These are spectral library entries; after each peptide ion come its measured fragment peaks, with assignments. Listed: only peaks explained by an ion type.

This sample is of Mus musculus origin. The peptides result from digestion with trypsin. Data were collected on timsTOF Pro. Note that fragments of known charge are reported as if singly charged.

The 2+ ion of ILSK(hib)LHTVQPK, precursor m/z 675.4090
244.168: 2 (y2)
372.227: 2 (y3)
572.340: 1 (y5)
778.472: 2 (b6)
822.485: 2 (y7)
978.603: 2 (b8)
1036.613: 1 (y8)
1106.655: 7 (b9)
1123.642: 7 (y9)
1236.727: 3 (y10)
1349.811: 100 (parent)
Match confidence: fairly confident

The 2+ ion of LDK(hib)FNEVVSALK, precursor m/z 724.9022
331.231: 1 (y3)
418.265: 3 (y4)
443.247: 2 (b3)
517.337: 4 (y5)
590.318: 3 (b4)
616.398: 2 (y6)
687.345: 1 (b5-NH3)
745.441: 2 (y7)
833.399: 2 (b6)
859.490: 13 (y8)
915.438: 1 (b7-NH3)
932.478: 3 (b7)
1006.556: 11 (y9)
1031.532: 1 (b8)
1220.693: 7 (y10)
1302.699: 1 (b11)
1335.707: 4 (y11)
1448.798: 100 (parent)
Match confidence: fairly confident

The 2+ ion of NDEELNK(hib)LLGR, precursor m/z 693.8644
230.075: 7 (b2)
232.139: 11 (y2)
331.120: 3 (a3)
341.106: 3 (b3-H2O)
345.224: 21 (y3)
359.120: 12 (b3)
442.266: 4 (internal LNK(hib))
450.285: 4 (y7 2+)
458.308: 42 (y4)
470.149: 3 (b4-H2O)
471.133: 5 (b4-NH3)
488.161: 37 (b4)
573.250: 6 (a5)
601.244: 27 (b5)
672.439: 40 (y5)
715.289: 18 (b6)
786.481: 100 (y6)
882.543: 5 (y7-NH3)
899.566: 79 (y7)
911.410: 4 (b7-H2O)
912.387: 15 (b7-NH3)
929.417: 25 (b7)
1024.502: 4 (b8-H2O)
1025.474: 15 (b8-NH3)
1028.610: 67 (y8)
1042.504: 26 (b8)
1138.555: 8 (b9-NH3)
1155.591: 22 (b9)
1157.650: 48 (y9)
Match confidence: fairly confident